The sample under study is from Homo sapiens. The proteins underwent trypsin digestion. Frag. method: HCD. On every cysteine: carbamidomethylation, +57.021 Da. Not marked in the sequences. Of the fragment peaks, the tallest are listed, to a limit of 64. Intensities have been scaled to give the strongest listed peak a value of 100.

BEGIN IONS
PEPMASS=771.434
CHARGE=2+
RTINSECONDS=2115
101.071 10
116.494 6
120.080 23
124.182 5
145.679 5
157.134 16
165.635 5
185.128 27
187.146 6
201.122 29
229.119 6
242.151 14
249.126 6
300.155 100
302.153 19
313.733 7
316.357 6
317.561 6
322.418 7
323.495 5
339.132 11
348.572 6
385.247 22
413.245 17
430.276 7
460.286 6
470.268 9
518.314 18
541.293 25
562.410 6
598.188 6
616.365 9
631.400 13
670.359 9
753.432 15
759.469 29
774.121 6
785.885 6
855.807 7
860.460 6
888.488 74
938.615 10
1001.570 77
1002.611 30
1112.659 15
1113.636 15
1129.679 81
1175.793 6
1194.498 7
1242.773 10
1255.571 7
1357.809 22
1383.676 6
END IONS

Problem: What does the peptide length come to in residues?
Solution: A total of 13 residues.

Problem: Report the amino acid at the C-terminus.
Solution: Residue: lysine (K).

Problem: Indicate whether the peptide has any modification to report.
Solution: None to report.

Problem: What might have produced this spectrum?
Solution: LADIQIEQLNRTK
How sure: confident, 99%

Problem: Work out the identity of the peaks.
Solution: 101.071 -> imm Q, 157.134 -> a2, 185.128 -> b2, 201.122 -> int(DI-CO), 229.119 -> int(DI), 242.151 -> int(IQ), 300.155 -> b3, 385.247 -> a4, 413.245 -> b4, 518.314 -> y4, 541.293 -> b5, 631.400 -> y5, 670.359 -> y11-H2O^2+, 888.488 -> y7, 1001.570 -> y8

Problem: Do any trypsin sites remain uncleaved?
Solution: Yes: after R11 (1 in all).

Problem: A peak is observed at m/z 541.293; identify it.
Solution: The m/z 541.293 peak is b5, meaning the first 5 residues (LADIQ), charge 1+.